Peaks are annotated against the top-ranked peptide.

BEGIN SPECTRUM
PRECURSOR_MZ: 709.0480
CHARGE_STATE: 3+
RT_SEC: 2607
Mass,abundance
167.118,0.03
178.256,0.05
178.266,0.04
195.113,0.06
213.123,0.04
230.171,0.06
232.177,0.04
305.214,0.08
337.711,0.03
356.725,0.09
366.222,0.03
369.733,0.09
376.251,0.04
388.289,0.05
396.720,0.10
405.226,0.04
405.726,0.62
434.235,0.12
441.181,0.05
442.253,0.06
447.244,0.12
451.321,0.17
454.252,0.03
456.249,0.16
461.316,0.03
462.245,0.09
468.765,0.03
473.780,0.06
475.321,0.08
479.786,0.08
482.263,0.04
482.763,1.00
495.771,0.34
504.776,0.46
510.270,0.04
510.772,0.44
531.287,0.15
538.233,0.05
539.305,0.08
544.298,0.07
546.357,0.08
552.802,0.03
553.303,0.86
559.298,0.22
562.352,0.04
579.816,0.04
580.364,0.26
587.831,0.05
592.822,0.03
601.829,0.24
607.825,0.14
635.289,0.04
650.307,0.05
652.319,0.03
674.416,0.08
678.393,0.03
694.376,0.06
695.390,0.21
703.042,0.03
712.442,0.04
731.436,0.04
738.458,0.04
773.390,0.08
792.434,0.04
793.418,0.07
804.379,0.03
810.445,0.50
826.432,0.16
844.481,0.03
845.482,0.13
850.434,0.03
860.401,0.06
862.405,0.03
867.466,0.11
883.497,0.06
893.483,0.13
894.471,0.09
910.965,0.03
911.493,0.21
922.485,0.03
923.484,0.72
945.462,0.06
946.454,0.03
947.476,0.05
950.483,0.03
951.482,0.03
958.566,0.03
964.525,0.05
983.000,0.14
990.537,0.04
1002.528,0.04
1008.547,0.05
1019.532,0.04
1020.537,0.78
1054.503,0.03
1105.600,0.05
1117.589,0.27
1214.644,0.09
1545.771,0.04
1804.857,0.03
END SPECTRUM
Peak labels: 167.118 (int. PP-CO), 195.113 (int. PP), 305.214 (tag ion), 396.720 (b4-H2O(2+)), 405.726 (b4(2+)), 441.181 (int. PPMD), 447.244 (b5-H2O(2+)), 451.321 (y1), 456.249 (b5(2+)), 461.316 (b1), 462.245 (y5(2+)), 495.771 (b6-H2O(2+)), 504.776 (b6(2+)), 510.772 (y6(2+)), 538.233 (int. PPPMD), 544.298 (b7-H2O(2+)), 553.303 (b7(2+)), 559.298 (y7(2+)), 562.352 (y2-H2O), 580.364 (y2), 592.822 (b8-H2O(2+)), 601.829 (b8(2+)), 607.825 (y8(2+)), 635.289 (int. PPPPMD), 678.393 (b3-NH3), 695.390 (y3), 703.042 (prec-H2O(3+)), 773.390 (b11(2+)), 792.434 (b4-H2O), 793.418 (b4-NH3), 810.445 (b4), 826.432 (y4), 883.497 (a5), 893.483 (b5-H2O), 894.471 (b5-NH3), 911.493 (b5), 923.484 (y5), 990.537 (b6-H2O), 1002.528 (y6-H2O), 1008.547 (b6), 1020.537 (y6), 1105.600 (b7), 1117.589 (y7), 1214.644 (y8), 1545.771 (b11)
Best match: [+304.2071]-RSFDTPPPPMDEK[+304.2071], very strong
Formula: C82[13C]14H151N19[15N]4O28S
Precursor error: +2.4 ppm
Intensity explained: 68%
Species: Mus musculus

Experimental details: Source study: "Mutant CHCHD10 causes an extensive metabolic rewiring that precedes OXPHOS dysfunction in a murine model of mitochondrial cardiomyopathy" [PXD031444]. The biological source of the sample is Mus musculus. Sample details: material: heart. The peptides result from digestion with trypsin. Setup: Orbitrap Fusion Lumos, HCD.